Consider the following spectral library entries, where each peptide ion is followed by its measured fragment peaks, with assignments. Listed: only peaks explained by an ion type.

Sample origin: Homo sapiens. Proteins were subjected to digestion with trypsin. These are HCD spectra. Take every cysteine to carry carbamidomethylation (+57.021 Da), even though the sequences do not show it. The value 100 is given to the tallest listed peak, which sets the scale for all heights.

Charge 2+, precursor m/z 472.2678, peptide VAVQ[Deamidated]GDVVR
143.119   55 "a2+",
171.114   75 "b2+",
175.120   17 "y1+",
201.125   12 "internal VQ[Deamidated]-CO",
229.120   12 "internal VQ[Deamidated]",
257.163   3 "y2-NH3+",
270.184   10 "b3+",
274.190   6 "y2+",
300.158   3 "internal AVQ[Deamidated]",
373.259   23 "y3+",
378.209   1 "y7-H2O++",
387.216   5 "y7++",
488.287   5 "y4+",
528.283   1 "y5-NH3+",
545.309   100 "y5+",
656.341   16 "y6-H2O+",
674.353   94 "y6+",
773.423   87 "y7+",
844.463   39 "y8+"
Match probability: 98%

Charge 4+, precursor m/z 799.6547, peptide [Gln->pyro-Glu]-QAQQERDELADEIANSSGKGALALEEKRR
157.133   5 "internal LA-CO",
175.119   24 "y1+",
185.128   7 "internal LA",
187.071   6 "internal AD",
245.076   21 "internal DE",
300.155   5 "internal LAD",
311.135   15 "b3+",
316.113   7 "internal ADE",
484.705   9 "b8++",
539.299   6 "y15+++",
541.248   9 "b9++",
562.979   12 "y16+++",
571.834   13 "y10++",
635.884   5 "y11++",
664.393   14 "y12++",
707.909   24 "y13++",
708.409   26 "y13++ isotope",
742.917   7 "y14-NH3++",
751.425   34 "y14++",
808.446   72 "y15++",
835.455   24 "y16-NH3++",
839.366   6 "b7+",
843.965   100 "y16++",
892.000   5 "y17-NH3++",
892.498   9 "y17-NH3++ isotope",
900.507   22 "y17++",
965.032   10 "y18++",
968.405   38 "b8+",
1022.538   9 "y19++",
1023.043   15 "y19++ isotope",
1081.492   28 "b9+",
1152.526   17 "b10+",
1267.552   31 "b11+",
1396.594   44 "b12+",
1509.690   6 "b13+"
Match probability: 99%